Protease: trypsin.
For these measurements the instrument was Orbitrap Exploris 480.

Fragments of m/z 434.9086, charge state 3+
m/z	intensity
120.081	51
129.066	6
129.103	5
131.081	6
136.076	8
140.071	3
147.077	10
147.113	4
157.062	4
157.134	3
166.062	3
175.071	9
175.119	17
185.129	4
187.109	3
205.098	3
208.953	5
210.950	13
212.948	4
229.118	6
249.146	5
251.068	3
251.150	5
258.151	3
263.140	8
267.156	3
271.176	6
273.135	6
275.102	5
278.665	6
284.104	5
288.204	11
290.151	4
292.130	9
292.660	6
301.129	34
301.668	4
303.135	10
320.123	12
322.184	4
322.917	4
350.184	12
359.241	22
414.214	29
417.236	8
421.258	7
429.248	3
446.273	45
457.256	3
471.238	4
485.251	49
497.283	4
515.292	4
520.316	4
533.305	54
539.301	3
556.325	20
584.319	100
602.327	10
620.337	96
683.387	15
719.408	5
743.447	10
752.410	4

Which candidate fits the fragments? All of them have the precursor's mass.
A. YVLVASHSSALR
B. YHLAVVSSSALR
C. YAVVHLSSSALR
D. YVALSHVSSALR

Option B.

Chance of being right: 99%
Marked peaks: 136.076 = Imm-Y, 147.077 = internal SS-CO, 157.062 = internal SS-H2O, 157.134 = internal LA-CO, 175.071 = internal SS, 175.119 = y1, 185.129 = internal LA, 187.109 = internal VS, 251.150 = internal HL, 258.151 = y5-H2O++, 267.156 = y5++, 271.176 = y2-NH3, 273.135 = a2, 288.204 = y2, 292.660 = b5++, 301.129 = b2, 301.668 = y6-H2O++, 359.241 = y3, 414.214 = b3, 421.258 = internal HLAV, 429.248 = y4-NH3, 446.273 = y4, 457.256 = a4, 485.251 = b4, 515.292 = y5-H2O, 533.305 = y5, 556.325 = a5, 584.319 = b5, 602.327 = y6-H2O, 620.337 = y6, 683.387 = b6, 719.408 = y7, 752.410 = b7-H2O